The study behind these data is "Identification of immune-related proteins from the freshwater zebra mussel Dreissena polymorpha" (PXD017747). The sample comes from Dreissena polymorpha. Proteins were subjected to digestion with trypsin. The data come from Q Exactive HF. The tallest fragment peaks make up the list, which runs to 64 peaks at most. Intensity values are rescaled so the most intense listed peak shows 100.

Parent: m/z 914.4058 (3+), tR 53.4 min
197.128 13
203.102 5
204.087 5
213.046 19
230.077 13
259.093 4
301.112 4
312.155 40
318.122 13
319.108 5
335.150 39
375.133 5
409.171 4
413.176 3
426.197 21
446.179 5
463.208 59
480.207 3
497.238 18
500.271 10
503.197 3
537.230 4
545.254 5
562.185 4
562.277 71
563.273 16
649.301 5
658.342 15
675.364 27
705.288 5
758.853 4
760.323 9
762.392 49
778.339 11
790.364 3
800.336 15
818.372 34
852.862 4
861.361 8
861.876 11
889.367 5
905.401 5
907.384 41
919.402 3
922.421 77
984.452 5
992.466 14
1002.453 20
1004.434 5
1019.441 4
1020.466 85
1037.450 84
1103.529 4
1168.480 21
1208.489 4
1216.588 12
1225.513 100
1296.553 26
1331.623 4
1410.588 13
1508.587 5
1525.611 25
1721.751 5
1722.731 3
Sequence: TTC[Carbamidomethyl]GTKEEIPVDNAGMDC[Carbamidomethyl]SIVQC[Carbamidomethyl]R (confidence 99%)
Modifications: carbamidomethylation on C3, carbamidomethylation on C18 and carbamidomethylation on C23
Molecular formula: C108H181N33O42S4
Precursor mass error: +1.1 ppm
Explained intensity: 87%
Bond coverage: 17 of 23
Source protein: Uncharacterized protein (DPMN_108189, A0A9D4QKP6)
Organism: Dreissena polymorpha
Stretches of unproven order: C3-K6, P10-V11, C23-R24
What each peak is:
197.128 13 int PV
203.102 5 b2
204.087 5 n/a
213.046 19 n/a
230.077 13 int DN
259.093 4 int EE
301.112 4 int DNA
312.155 40 int PVD
318.122 13 y2-NH3
319.108 5 int TC[Carbamidomethyl]G
335.150 39 y2
375.133 5 int AGMD
409.171 4 n/a
413.176 3 n/a
426.197 21 int PVDN
446.179 5 y3-NH3
463.208 59 y3
480.207 3 n/a
497.238 18 int PVDNA
500.271 10 int KEEI
503.197 3 b5-H2O
537.230 4 n/a
545.254 5 y4-NH3
562.185 4 n/a
562.277 71 y4
563.273 16 n/a
649.301 5 b6
658.342 15 y5-NH3
675.364 27 y5
705.288 5 n/a
758.853 4 b14^2+
760.323 9 b7-H2O
762.392 49 y6
778.339 11 b7
790.364 3 n/a
800.336 15 n/a
818.372 34 n/a
852.862 4 y15-NH3^2+
861.361 8 y15^2+
861.876 11 n/a
889.367 5 b8-H2O
905.401 5 y7-NH3
907.384 41 b8
919.402 3 n/a
922.421 77 y7
984.452 5 n/a
992.466 14 a9
1002.453 20 b9-H2O
1004.434 5 n/a
1019.441 4 y8-H2O
1020.466 85 b9
1037.450 84 y8
1103.529 4 n/a
1168.480 21 y9
1208.489 4 y10-NH3
1216.588 12 b11
1225.513 100 y10
1296.553 26 y11
1331.623 4 b12
1410.588 13 y12
1508.587 5 y13-NH3
1525.611 25 y13
1721.751 5 y15
1722.731 3 n/a